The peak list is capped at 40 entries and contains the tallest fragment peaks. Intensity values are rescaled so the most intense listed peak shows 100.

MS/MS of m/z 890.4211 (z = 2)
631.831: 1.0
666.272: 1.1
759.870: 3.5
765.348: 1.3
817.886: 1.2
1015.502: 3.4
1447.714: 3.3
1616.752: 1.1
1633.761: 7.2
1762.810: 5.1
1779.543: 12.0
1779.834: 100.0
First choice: NMKRKQNDVFGEADQ (90%)
Formula: C73H118N24O26S; Calculated mass: 1778.8370 Da; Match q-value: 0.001; Protein match: Rab GDP dissociation inhibitor alpha (Gdi1, P50396); Position in protein: 433-447; Species: Mus musculus; Order not fixed by the main ion series: N1-D8, F10-E12
Fragment matches: 666.272 [y6] | 759.870 [b13++] | 765.348 [y7] | 1015.502 [b8] | 1447.714 [b12] | 1616.752 [b14-NH3] | 1633.761 [b14] | 1779.834 [precursor]

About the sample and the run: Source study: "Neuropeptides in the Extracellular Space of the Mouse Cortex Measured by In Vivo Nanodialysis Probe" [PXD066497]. Source organism: Mus musculus. Neuropeptides in the extracellular space of mouse primary somatosensory cortex were sampled in vivo with a membrane-free silicon nanodialysis probe and analysed by LC-MS (DDA-PASEF discovery, PRM-PASEF targeted). Somatosensory cortex tissue extracts were analysed by DDA to build a spectral library and to compare peptides with local mRNA expression. The experiment did not involve protease digestion of the sample. The mass spectrometer was timsTOF Pro.